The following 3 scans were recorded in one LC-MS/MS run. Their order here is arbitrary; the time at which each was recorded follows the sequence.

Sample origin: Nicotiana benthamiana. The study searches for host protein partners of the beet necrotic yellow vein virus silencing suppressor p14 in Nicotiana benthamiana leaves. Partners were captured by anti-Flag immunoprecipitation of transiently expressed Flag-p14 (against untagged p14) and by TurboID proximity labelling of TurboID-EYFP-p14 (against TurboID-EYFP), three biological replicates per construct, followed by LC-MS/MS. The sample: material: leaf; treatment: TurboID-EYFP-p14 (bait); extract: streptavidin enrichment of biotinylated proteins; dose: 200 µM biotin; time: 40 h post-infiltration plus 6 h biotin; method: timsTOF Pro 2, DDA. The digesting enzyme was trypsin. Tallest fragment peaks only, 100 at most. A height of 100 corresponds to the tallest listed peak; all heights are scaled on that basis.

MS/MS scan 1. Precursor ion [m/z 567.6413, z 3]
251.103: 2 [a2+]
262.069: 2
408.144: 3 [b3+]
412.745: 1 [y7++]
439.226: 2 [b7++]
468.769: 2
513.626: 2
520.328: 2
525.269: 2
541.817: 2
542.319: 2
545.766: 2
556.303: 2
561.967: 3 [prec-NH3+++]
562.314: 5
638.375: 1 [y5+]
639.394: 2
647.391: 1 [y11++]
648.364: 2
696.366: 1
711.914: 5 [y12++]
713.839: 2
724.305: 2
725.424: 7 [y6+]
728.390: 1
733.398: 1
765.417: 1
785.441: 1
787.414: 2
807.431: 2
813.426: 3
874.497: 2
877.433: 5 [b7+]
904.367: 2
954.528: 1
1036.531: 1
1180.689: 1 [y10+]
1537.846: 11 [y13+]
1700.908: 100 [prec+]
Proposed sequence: YDEIVKEVSSYLKK, very high
tR = 31.4 min

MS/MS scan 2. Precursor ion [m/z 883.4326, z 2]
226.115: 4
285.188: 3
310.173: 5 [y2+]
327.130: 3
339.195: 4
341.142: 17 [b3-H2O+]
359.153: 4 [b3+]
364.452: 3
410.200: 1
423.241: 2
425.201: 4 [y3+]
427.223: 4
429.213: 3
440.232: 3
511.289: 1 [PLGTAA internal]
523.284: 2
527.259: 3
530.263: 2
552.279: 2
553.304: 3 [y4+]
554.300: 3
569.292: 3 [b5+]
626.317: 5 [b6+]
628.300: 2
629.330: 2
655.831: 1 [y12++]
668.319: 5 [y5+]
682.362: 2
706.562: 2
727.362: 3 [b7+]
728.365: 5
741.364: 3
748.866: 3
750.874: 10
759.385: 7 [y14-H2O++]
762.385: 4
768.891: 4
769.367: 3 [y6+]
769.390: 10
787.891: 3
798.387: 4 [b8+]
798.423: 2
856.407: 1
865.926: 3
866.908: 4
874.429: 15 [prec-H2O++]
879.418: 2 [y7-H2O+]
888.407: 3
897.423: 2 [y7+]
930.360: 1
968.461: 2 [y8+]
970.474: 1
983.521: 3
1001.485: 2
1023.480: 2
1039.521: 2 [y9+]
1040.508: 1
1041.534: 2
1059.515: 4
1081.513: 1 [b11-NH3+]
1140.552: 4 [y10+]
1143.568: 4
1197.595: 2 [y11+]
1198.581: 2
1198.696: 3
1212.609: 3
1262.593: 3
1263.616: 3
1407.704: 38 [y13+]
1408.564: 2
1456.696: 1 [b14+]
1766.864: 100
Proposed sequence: ETQPLGTAAQTDKDYK, very high
tR = 10.1 min

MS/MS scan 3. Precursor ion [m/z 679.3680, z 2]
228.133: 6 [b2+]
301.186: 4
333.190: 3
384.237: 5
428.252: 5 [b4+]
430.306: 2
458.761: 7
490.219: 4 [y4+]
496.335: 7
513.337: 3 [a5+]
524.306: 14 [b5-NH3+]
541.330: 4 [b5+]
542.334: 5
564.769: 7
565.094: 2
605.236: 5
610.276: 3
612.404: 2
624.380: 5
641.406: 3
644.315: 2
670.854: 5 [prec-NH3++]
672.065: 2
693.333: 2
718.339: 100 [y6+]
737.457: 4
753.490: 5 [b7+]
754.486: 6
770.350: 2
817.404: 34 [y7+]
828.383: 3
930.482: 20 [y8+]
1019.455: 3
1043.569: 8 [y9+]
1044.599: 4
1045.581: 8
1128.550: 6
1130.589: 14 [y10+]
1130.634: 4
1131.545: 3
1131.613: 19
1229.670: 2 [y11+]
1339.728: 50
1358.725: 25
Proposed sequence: QVSLLVLDEADR, very high
tR = 34.3 min